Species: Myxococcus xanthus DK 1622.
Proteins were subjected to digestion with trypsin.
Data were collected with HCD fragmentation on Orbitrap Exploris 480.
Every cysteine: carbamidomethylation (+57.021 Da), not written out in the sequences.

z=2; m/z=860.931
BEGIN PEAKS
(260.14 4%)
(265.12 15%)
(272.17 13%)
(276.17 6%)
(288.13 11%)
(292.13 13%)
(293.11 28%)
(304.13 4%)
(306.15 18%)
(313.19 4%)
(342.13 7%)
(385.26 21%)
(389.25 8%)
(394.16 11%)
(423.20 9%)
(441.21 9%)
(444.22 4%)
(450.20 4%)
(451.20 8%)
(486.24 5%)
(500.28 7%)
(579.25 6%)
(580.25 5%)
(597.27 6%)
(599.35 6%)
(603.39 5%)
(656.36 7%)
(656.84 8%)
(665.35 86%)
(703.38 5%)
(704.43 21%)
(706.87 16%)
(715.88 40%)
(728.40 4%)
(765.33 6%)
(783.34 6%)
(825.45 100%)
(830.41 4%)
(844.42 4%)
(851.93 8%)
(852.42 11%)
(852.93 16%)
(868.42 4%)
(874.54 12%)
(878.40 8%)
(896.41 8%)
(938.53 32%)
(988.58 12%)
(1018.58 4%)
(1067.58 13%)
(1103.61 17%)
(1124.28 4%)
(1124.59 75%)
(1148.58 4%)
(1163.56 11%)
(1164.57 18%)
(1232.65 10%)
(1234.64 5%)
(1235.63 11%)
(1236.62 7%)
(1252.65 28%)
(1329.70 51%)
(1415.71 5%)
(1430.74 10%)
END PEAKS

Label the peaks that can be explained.
825.45 y7, 1124.59 y10, 938.53 y8, 1252.65 y11, 385.26 y3, 306.15 b3, 852.93 p-NH3 2+ 13C, 265.12 TY internal, 1067.58 y9, 272.17 y2, 292.13 YQ internal, 852.42 p-NH3 2+, 288.13 b3-H2O, 1235.63 y11-NH3, 451.20 b4-H2O, 878.40 b8-H2O, 896.41 b8, 851.93 p-H2O 2+, 500.28 y4, 599.35 y5, 783.34 b7, 579.25 b5-H2O, 597.27 b5, 765.33 b7-H2O, 1415.71 y12, 1234.64 y11-H2O, 868.42 a8, 728.40 y6, 450.20 GTYQ internal

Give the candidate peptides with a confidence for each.
FGTYQGELPEVDLPR
Confidence: 0.99

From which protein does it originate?
DUF2804 domain-containing protein (MXAN_6825, Q1CXD1), residues 25 to 39.

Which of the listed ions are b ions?
b3, b5, b7 and b8.